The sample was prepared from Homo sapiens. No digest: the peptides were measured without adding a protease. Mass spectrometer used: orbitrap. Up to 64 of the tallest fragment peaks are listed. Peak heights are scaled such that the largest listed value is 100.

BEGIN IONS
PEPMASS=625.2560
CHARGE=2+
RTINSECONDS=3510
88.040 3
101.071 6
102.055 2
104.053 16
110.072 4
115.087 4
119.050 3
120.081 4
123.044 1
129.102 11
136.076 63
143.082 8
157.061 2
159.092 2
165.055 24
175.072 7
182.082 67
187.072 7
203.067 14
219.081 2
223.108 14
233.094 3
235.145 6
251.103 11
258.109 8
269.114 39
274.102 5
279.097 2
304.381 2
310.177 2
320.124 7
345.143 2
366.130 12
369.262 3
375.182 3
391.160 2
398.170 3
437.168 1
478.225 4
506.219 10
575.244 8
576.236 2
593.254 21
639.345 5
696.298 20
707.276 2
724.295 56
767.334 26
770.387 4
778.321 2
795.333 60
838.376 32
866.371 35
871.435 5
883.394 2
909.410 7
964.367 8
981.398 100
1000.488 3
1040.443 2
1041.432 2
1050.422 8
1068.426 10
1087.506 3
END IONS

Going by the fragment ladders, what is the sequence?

The precursor, m/z 625.2560 with charge state 2+, has neutral mass 1248.497 Da.

b ladder (N-terminus first), start = proton (1.007):
b? 375.182: +374.175 = an open gap
b? 506.219: +131.037 = M
b? 593.254: +87.035 = S
b? 724.295: +131.041 = M
b? 795.333: +71.038 = A
b? 866.371: +71.038 = A
b? 981.398: +115.027 = D
b? 1068.426: +87.028 = S
(MH+ - H2O) less the final b ion: 163.07 = Y

Reading, N- to C-terminus: <374.175>MSMAADSY (unresolved stretches are given as masses).

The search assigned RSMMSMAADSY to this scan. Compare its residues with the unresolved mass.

The gap of 374.175 is RSM, calculated 374.174.
Whole peptide: calculated 1248.494 Da, measured 1248.497.

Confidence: confident
Assignments: 88.04 immonium D; 104.05 immonium M; 115.09 internal AA-28; 136.08 immonium Y; 143.08 internal AA; 175.07 internal DS-28; 182.08 y1; 187.07 internal AD; 203.07 internal DS; 219.08 internal SM; 251.10 y2-18; 258.11 internal AAD; 269.11 y2; 274.10 internal ADS; 345.14 internal AADS; 366.13 y3-18; 375.18 b3; 398.17 b7^2+; 437.17 y4-18; 478.23 a4; 506.22 b4; 575.24 b5-18; 593.25 b5; 696.30 a6; 724.30 b6; 767.33 a7; 795.33 b7; 838.38 a8; 866.37 b8; 964.37 b9-17; 981.40 b9; 1050.42 b10-18; 1068.43 b10